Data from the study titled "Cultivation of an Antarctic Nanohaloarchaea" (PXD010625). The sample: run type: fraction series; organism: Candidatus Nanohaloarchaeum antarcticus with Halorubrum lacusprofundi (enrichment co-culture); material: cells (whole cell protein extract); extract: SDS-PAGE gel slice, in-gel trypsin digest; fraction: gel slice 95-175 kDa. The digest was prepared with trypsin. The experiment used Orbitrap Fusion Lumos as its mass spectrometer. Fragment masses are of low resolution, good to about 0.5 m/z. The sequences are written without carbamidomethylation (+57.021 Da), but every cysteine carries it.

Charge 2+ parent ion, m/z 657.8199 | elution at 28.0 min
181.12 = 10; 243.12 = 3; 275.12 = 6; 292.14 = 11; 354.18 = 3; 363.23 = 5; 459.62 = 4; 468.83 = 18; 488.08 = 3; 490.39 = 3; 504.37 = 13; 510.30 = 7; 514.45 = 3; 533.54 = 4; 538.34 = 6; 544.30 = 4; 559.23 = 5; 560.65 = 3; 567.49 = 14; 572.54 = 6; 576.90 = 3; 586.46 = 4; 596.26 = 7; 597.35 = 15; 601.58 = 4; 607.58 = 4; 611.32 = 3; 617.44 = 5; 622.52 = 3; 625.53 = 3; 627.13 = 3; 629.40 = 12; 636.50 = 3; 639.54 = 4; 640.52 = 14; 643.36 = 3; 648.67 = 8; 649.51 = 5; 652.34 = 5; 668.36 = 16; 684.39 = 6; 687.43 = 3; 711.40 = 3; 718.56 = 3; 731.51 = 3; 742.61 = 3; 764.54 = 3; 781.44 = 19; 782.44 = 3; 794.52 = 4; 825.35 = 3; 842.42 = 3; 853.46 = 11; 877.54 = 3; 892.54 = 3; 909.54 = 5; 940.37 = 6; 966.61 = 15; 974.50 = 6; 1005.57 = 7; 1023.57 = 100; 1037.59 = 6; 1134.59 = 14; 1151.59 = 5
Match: YQGGQLASFSEK
Posterior probability: 99%
Modifications: none; Monoisotopic mass: 1313.6252 Da; Precursor mass error: +0.1 ppm; Cleavages seen: 8 of 11; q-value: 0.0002; Neutral mass: 1313.625 Da; Order taken from the database: Y1-Q2, S10-K12
Annotation: b2-NH3 (275.12), b2 (292.14), y3 (363.23), y4 (510.30), y11-H2O²⁺ (567.49), y5 (597.35), b6-H2O (629.40), p-H2O²⁺ (648.67), y6 (668.36), y7 (781.44), y7 13C (782.44), y8-NH3 (892.54), y8 (909.54), y9 (966.61), y10-H2O (1005.57), y10 (1023.57), y11-NH3 (1134.59)